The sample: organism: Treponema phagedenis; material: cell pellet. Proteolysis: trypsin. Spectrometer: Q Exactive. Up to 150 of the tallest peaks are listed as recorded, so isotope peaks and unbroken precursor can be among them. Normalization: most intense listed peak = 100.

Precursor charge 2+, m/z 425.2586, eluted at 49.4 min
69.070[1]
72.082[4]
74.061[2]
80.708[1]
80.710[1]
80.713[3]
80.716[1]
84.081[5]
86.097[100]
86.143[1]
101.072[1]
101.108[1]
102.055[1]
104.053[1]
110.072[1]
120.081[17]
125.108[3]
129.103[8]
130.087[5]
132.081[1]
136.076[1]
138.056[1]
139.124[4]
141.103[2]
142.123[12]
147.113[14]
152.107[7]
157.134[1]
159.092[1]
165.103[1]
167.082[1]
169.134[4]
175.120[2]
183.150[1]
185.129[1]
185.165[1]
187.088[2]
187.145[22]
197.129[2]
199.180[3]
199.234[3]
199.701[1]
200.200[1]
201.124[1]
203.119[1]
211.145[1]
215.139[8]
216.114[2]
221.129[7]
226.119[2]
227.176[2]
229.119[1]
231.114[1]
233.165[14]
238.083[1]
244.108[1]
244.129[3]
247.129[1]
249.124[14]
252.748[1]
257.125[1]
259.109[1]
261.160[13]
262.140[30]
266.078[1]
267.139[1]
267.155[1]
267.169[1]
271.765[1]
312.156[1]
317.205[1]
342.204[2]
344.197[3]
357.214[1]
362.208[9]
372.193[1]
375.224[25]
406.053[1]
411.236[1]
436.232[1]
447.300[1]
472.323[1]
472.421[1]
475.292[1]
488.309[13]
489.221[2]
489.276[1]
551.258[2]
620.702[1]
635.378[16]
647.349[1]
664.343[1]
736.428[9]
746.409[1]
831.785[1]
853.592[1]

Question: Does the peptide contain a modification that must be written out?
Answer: The answer is no.

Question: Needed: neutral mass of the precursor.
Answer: 848.503 Da; that is (m/z − 1.00728) times 2.

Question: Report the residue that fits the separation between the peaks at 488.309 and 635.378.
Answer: The spacing comes out at 147.069. That corresponds to phenylalanine (F), residue mass 147.068.

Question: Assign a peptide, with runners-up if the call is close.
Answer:
- LTFIIDK	0.99

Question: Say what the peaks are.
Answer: 147.11 (y1), 262.14 (y2), 375.22 (y3), 488.31 (y4), 635.38 (y5), 736.43 (y6), 215.14 (b2), 362.21 (b3), 475.29 (b4), 129.10 (y1-H2O), 130.09 (y1-NH3), 244.13 (y2-H2O), 357.21 (y3-H2O), 197.13 (b2-H2O), 344.20 (b3-H2O), 187.15 (a2), 447.30 (a4), 199.18 (II-CO internal), 201.12 (ID-CO internal), 221.13 (TF-CO internal), 227.18 (II internal), 229.12 (ID internal), 231.11 (TF-H2O internal), 233.17 (FI-CO internal), 249.12 (TF internal), 261.16 (FI internal), 342.20 (IID internal), 74.06 (immonium T), 84.08 (immonium K-NH3), 86.10 (immonium L/I), 101.11 (immonium K), 120.08 (immonium F)

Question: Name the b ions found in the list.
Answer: b2, b3 and b4.